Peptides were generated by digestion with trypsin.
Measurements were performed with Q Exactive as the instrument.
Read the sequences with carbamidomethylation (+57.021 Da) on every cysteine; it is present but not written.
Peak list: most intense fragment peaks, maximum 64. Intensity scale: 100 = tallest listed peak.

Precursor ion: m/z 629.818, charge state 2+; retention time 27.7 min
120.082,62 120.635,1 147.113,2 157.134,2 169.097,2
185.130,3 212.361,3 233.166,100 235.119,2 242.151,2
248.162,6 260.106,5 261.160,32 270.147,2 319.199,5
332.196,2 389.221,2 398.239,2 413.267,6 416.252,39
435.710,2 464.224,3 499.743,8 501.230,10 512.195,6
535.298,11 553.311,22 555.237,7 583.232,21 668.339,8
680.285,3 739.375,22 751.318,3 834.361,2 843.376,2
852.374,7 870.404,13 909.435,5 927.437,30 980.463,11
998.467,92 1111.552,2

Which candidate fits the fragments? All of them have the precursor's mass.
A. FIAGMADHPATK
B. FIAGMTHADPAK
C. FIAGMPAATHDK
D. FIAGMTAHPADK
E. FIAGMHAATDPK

A
Matching the b and y ions to the spectrum gives 18 for A, 12 for B, 12 for C, 12 for D and 12 for E.

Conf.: 0.99
What each peak is: F immonium = 120.08, y1 = 147.11, internal IA-CO = 157.13, internal PA = 169.10, internal IA = 185.13, a2 = 233.17, internal HP = 235.12, internal IAG = 242.15, y2 = 248.16, internal AGM = 260.11, b2 = 261.16, internal PAT = 270.15, y3 = 319.20, b3 = 332.20, b4 = 389.22, y4-H2O = 398.24, y4 = 416.25, y8++ = 435.71, y9++ = 464.22, y10++ = 499.74, y5-H2O = 535.30, y5 = 553.31, y6 = 668.34, y7 = 739.38, b8 = 843.38, y8 = 870.40, y9-H2O = 909.44, y9 = 927.44, y10-H2O = 980.46, y10 = 998.47, y11 = 1111.55